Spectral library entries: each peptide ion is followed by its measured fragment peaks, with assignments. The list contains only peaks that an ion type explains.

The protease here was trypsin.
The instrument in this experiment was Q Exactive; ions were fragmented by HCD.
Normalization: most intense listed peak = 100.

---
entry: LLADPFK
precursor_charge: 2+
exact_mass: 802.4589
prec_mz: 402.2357
mzs: [120.081,129.102,130.086,147.113,157.133,185.128,199.180,217.133,227.175,245.128,276.170,284.124,294.181,391.233,506.262,577.298,690.383]
intensities: [100,77,39,52,11,6,76,46,14,27,4,7,25,89,5,24,10]
label: ["Imm-F","y1-H2O","y1-NH3","y1","LA-CO internal","LA internal","a2","PF-CO internal","b2","PF internal","y2-H2O","ADP internal","y2","y3","y4","y5","y6"]
Assignment confidence: 99%

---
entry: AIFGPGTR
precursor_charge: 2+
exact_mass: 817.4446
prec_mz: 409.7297
mzs: [120.081,127.087,155.081,157.108,157.134,158.092,175.119,177.102,185.129,205.097,207.113,276.168,333.190,413.217,430.239,470.238,487.263,634.332]
intensities: [100,7,7,6,75,13,52,7,16,5,4,2,5,6,12,4,24,43]
label: ["Imm-F","GP-CO internal","GP internal","y1-H2O","a2","y1-NH3","y1","FG-CO internal","b2","FG internal","y4-NH3++","y2","y3","y4-NH3","y4","y5-NH3","y5","y6"]
Assignment confidence: 99%

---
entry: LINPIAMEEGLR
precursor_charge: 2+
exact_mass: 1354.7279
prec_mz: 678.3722
mzs: [158.092,175.119,199.180,227.175,282.181,325.186,341.219,345.224,474.267,603.311,734.350,805.385,918.466,1015.521,1129.568]
intensities: [15,68,100,42,7,17,10,14,14,13,22,50,16,66,26]
label: ["y1-NH3","y1","a2","b2","PIA internal","INP internal","b3","y3","y4","y5","y6","y7","y8","y9","y10"]
Assignment confidence: 99%